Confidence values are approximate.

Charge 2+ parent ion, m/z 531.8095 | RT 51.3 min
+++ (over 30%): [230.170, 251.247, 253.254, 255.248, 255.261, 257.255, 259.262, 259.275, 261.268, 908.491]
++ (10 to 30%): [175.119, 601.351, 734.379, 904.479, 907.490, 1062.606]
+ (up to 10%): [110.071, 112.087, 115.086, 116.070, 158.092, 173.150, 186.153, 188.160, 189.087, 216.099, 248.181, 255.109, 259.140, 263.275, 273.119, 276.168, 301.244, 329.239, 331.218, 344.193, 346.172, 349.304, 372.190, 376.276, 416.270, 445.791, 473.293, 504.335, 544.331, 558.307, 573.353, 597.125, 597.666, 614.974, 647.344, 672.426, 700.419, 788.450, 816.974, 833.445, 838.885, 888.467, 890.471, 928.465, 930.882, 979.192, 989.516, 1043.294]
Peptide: [TMT6plex]-VSGAGVSTR, confident
PTMs: a TMT 6/10/11-plex tag on the N-terminus
Chemical formula: C41[13C]4H80N13[15N]O15
Calculated monoisotopic mass: 1061.6032 Da
Error: +1.2 ppm
Intensity explained: 26%
Bond coverage: 8 of 8
Precursor neutral mass: 1061.604 Da
Peak labels: 175.119 -> y1 +R, 276.168 -> y2 +T, 647.344 -> y7, 734.379 -> y8 +S, 329.239 -> b1 +[TMT6plex]-V, 416.270 -> b2 +S, 473.293 -> b3 +G, 544.331 -> b4 +A, 601.351 -> b5 +G, 700.419 -> b6 +V, 158.092 -> y1-NH3, 259.140 -> y2-NH3, 346.172 -> y3-NH3, 301.244 -> a1, 573.353 -> a5, 672.426 -> a6, 1062.606 -> parent, 112.087 -> imm. R-NH3, 230.170 -> tag ion

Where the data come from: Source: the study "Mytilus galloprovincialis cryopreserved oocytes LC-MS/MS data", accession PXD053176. The sample originates from Mytilus galloprovincialis. Experimental condition: material: oocytes; multiplexed conditions: seawater control, DMSO 1.5 M, ethylene glycol 1.5 M, each cryoprotectant with flash freezing or monitored slow freezing; fraction: 4. Proteins were cut into peptides with trypsin. These spectra were measured on LTQ Orbitrap Elite.